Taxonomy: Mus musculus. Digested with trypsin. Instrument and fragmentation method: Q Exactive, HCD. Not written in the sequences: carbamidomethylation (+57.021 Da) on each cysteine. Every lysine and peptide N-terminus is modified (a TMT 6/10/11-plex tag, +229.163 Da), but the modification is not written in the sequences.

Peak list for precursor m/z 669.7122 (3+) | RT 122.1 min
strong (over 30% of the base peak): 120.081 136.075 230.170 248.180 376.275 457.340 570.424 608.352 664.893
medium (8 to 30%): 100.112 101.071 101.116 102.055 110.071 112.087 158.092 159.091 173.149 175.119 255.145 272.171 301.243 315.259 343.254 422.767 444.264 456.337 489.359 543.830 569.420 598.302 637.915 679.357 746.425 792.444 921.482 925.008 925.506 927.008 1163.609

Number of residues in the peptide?
Length: 12 residues.

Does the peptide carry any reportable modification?
No modifications to list.

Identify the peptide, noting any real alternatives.
QKELEEIYMLPR
Estimated probability: 90%

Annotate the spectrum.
[(101.071, "imm. Q"), (102.055, "imm. E"), (112.087, "imm. R-NH3"), (136.075, "imm. Y"), (158.092, "y1-NH3"), (175.119, "y1"), (230.170, "intact tag"), (255.145, "y2-NH3"), (272.171, "y2"), (422.767, "b3(2+)"), (543.830, "b5(2+)"), (608.352, "b6(2+)"), (664.893, "b7(2+)"), (679.357, "y5"), (746.425, "b8(2+)"), (792.444, "y6"), (921.482, "y7"), (1163.609, "y9")]